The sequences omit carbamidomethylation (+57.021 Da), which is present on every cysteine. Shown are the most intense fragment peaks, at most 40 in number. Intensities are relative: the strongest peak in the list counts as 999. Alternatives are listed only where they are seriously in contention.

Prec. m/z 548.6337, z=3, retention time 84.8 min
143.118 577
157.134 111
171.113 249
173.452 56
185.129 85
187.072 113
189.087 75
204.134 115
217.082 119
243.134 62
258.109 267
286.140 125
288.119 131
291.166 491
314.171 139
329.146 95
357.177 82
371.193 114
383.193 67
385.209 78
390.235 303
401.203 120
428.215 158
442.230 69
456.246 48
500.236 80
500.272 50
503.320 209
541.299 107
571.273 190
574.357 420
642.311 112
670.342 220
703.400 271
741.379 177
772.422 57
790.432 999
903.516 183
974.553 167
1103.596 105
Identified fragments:
- 204.134: y2 +GK
- 291.166: y3 +S
- 390.235: y4 +V
- 503.320: y5 +L
- 574.357: y6 +A
- 703.400: y7 +E
- 790.432: y8 +S
- 903.516: y9 +I
- 974.553: y10 +A
- 1103.596: y11 +E
- 171.113: b2 +AV
- 286.140: b3 +D
- 357.177: b4 +A
- 428.215: b5 +A
- 541.299: b6 +L
- 670.342: b7 +E
- 741.379: b8 +A
- 772.422: y8-H2O
- 143.118: a2
- 157.134: int(AL-CO)
- 185.129: int(AL)
- 187.072: int(DA)
- 189.087: int(SE-CO)
- 217.082: int(SE)
- 243.134: int(LE)
- 258.109: int(DAA)
- 288.119: int(SEA)
- 314.171: int(ALE)
- 371.193: int(DAAL)
- 385.209: int(AALE)
- 401.203: int(EAIS)
Candidate peptides:
1. AVDAALEAISEALVSGK	99%
Modifications: none
Monoisotopic mass: 1642.8778 Da
Error: +0.9 ppm
Explained intensity: 89%
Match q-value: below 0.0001
From protein: DNA-binding protein HU-beta (hup, A0AA86ALK1)
Taxon: Sulfurospirillum multivorans
Order not fixed by the main ion series: A1-V2, G16-K17

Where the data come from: Organisms in this study: Sulfurospirillum multivorans and Sulfurospirillum cavolei NBRC 109482. Sample details: material: cells; extract: crude extract, short SDS gel cleanup. Proteolysis was carried out with trypsin. Spectra were acquired by HCD fragmentation; the instrument was Orbitrap Fusion.